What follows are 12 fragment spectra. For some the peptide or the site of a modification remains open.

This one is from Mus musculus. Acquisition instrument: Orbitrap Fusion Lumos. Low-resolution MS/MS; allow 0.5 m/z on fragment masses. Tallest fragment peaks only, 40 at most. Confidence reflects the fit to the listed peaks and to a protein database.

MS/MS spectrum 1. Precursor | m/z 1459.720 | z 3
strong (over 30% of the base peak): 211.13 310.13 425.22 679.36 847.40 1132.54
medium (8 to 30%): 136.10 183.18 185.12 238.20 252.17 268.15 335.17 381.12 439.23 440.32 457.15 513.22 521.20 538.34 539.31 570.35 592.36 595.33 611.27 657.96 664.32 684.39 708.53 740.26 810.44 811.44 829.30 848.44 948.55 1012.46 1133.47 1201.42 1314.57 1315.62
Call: unknown

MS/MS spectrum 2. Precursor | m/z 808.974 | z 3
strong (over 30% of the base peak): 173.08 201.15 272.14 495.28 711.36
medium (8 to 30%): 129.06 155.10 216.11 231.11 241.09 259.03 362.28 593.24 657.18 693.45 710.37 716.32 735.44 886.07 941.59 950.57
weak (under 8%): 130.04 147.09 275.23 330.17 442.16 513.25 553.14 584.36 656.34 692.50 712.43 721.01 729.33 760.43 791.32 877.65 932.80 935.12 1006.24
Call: no peptide assigned

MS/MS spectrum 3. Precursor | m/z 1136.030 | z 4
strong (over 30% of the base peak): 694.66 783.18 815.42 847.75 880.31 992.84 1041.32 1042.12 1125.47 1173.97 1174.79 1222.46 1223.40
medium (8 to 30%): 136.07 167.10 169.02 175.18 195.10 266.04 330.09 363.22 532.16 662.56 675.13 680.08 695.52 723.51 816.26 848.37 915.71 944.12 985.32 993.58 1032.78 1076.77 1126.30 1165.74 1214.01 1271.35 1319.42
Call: unknown

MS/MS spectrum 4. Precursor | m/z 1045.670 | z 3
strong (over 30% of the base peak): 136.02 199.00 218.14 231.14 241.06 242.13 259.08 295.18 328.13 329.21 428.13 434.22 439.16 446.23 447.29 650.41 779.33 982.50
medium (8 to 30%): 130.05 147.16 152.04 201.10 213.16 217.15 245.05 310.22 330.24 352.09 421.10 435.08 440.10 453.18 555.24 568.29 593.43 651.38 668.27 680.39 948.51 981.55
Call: unidentified

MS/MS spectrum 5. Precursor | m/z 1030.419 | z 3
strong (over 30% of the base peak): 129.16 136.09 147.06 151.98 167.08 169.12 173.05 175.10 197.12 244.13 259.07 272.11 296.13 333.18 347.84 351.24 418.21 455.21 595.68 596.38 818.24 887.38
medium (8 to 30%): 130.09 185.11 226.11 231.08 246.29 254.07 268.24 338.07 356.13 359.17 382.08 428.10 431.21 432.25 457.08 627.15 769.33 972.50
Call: unassigned

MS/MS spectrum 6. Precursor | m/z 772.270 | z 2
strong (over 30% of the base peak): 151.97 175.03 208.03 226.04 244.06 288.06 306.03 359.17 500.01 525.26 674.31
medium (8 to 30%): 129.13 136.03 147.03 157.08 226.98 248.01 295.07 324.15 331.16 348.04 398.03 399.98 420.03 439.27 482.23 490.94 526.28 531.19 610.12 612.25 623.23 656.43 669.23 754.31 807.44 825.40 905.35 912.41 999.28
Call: SS(+79.97)SSSSSSGSPS(+79.97)PSR
Conf.: 45%
Other candidates: S(+79.97)SSSSSSSGSPS(+79.97)PSR (35%); SSS(+79.97)SSSSSGSPS(+79.97)PSR (10%)
The site of the modification is ambiguous.
Interpreted peaks, assuming the first: 525.26 (y5-98), 175.03 (y1), 244.06 (b3-98), 359.17 (y3), 157.08 (b2-98 or y1-18), 331.16 (b4-98), 623.23 (y5), 669.23 (y7-98), 324.15 (b3-18), 612.25 (y6-98)

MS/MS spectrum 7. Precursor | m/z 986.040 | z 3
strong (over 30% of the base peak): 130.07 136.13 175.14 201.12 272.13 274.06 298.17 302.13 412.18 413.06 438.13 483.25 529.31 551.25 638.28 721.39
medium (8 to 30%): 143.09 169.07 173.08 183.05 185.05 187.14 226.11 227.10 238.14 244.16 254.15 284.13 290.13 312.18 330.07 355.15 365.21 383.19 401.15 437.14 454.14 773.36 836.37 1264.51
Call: unassigned

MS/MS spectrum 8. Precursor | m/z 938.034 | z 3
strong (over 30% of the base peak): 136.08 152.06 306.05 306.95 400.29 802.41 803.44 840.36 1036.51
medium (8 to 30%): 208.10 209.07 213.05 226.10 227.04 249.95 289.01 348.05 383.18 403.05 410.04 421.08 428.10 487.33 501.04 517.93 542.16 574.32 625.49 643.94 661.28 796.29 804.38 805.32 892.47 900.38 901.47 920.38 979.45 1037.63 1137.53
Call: unidentified

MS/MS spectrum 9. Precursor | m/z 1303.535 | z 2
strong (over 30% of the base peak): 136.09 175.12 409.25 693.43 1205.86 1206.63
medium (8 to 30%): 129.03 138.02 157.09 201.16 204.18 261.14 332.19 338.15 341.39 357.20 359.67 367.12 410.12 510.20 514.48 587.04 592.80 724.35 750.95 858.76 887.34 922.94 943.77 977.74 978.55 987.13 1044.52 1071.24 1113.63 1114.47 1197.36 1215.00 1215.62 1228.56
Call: AES(+79.97)ADS(+79.97)LGSEDRDLLYSIDAYR
Conf.: 45%
Other candidates: AES(+79.97)ADSLGS(+79.97)EDRDLLYSIDAYR (35%); AESADS(+79.97)LGS(+79.97)EDRDLLYSIDAYR (15%)
The site of the modification is ambiguous.
Interpreted peaks, assuming the first: 409.25 (y3), 175.12 (y1), 136.09 (imm Y), 858.76 (y14^2), 943.77 (y16^2), 724.35 (y6), 1113.63 (y9), 201.16 (b2), 157.09 (y1-18), 1228.56 (y10), 1114.47 (y9 isotope), 338.15 (y2), 887.34 (y7 or y15^2), 1071.24 (y19-98^2)

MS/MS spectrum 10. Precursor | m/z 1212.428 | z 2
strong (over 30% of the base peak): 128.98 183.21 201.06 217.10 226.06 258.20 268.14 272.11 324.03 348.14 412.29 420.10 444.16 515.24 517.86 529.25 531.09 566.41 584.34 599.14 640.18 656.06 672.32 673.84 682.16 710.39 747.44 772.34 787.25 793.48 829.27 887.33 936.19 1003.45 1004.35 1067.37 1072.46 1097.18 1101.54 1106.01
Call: none found

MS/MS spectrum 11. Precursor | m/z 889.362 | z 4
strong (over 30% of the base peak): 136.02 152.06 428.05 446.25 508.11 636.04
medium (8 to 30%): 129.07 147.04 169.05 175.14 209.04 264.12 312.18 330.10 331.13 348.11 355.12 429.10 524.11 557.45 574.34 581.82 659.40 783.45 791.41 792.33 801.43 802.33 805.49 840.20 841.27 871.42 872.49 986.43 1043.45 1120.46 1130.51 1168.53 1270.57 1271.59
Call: none found

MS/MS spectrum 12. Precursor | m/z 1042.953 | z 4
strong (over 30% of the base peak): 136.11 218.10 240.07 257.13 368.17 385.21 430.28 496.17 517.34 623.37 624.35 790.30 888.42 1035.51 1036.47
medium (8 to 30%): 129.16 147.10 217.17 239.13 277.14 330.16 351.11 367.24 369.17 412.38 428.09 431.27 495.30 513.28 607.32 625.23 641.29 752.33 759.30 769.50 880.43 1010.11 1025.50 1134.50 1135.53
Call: none found